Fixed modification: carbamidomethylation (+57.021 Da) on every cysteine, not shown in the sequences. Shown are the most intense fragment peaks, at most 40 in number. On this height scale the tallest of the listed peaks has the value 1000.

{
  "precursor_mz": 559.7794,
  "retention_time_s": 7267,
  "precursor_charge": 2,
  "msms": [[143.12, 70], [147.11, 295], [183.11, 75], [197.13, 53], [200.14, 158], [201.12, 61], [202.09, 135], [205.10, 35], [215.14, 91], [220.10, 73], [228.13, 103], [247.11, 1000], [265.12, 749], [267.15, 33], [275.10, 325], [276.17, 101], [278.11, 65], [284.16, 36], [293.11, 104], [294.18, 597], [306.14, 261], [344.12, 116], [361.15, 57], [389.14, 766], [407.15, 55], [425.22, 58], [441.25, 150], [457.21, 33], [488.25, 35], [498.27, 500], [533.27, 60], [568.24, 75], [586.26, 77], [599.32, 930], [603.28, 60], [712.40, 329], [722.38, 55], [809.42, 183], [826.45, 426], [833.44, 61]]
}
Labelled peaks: y1 +K = 147.11 | y2 +F = 294.18 | y3 +F = 441.25 | y4 +G = 498.27 | y5 +T = 599.32 | y6 +L = 712.40 | y7 +N = 826.45 | b2 +EY = 293.11 | b3 +N = 407.15 | y2-H2O = 276.17 | y7-NH3 = 809.42 | b2-H2O = 275.10 | b3-H2O = 389.14 | b5-H2O = 603.28 | a2 = 265.12 | int LT-H2O = 197.13 | int NL-CO = 200.14 | int GF = 205.10 | int LT = 215.14 | int NL = 228.13 | int YN = 278.11 | int TGF = 306.14
Likeliest peptide: EYNLTGFFK
Confidence in the match: confident, 99%
Mass error: -0.1 ppm
Explained intensity: 75%
Bonds covered: 7 of 8
Protein match: Hydroxymethylbilane synthase (B9G79_02245, A0A1Z3N4S7)
Species: Bdellovibrio bacteriovorus

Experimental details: Conditions of this sample: organism: Bdellovibrio bacteriovorus; material: cells; extract: whole cell extract; method: Q Exactive, HCD, 120 min gradient. Cleaved with trypsin. Fragmentation by HCD.